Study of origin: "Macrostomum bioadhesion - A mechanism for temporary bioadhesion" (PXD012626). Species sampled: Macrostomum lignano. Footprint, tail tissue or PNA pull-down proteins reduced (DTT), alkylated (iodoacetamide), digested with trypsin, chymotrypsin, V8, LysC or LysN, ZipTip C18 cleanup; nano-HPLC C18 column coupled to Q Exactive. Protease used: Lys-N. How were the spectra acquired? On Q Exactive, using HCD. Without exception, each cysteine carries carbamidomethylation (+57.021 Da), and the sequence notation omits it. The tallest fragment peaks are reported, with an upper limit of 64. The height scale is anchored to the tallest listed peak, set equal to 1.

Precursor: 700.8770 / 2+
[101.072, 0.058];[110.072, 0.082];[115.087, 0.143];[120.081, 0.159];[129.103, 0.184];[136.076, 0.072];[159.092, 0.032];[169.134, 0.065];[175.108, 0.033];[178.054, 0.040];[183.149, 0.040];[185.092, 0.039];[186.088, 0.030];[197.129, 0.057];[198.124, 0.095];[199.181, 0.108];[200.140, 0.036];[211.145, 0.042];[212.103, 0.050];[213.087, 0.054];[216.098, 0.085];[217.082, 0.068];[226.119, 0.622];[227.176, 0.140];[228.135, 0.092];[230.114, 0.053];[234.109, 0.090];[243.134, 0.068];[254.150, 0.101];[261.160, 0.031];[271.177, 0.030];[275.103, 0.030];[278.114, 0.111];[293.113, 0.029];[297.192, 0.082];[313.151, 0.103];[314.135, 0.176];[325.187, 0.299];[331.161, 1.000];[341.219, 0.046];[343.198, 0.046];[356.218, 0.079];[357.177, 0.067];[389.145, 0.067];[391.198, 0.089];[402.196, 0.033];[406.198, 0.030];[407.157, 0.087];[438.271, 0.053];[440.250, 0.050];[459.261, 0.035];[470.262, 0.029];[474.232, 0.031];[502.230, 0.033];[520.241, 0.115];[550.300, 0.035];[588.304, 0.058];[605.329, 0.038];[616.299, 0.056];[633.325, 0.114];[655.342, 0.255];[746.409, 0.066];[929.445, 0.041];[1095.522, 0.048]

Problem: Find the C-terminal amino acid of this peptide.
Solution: Serine (S).

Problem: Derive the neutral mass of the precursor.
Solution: By the relation M = (m/z − 1.00728) × 2, M is 1399.739 Da.

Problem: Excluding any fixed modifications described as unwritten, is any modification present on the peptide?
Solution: No, nothing to report.

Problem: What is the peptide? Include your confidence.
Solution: ILEYNIPVGAPQS (firm)

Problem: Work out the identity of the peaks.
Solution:
| m/z | ion |
|---|---|
| 101.072 | imm(Q) |
| 136.076 | imm(Y) |
| 199.181 | a(2)+ |
| 216.098 | y(2)-H2O+ |
| 217.082 | y(2)-NH3+ |
| 226.119 | internal-GAP |
| 227.176 | b(2)+ |
| 228.135 | internal-VGA |
| 234.109 | y(2)+ |
| 254.150 | internal-PVG |
| 313.151 | y(3)-H2O+ |
| 314.135 | y(3)-NH3+ |
| 325.187 | internal-NIP |
| 331.161 | y(3)+ |
| 356.218 | b(3)+ |
| 389.145 | internal-EYN-H2O |
| 391.198 | internal-YNI |
| 402.196 | y(4)+ |
| 406.198 | internal-LEY |
| 407.157 | internal-EYN |
| 520.241 | internal-LEYN |
| 550.300 | internal-PVGAPQ |
| 605.329 | a(5)+ |
| 616.299 | b(5)-NH3+ |
| 633.325 | b(5)+ |
| 655.342 | y(7)+ |
| 746.409 | b(6)+ |

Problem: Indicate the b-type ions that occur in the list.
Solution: b2, b3, b5 and b6.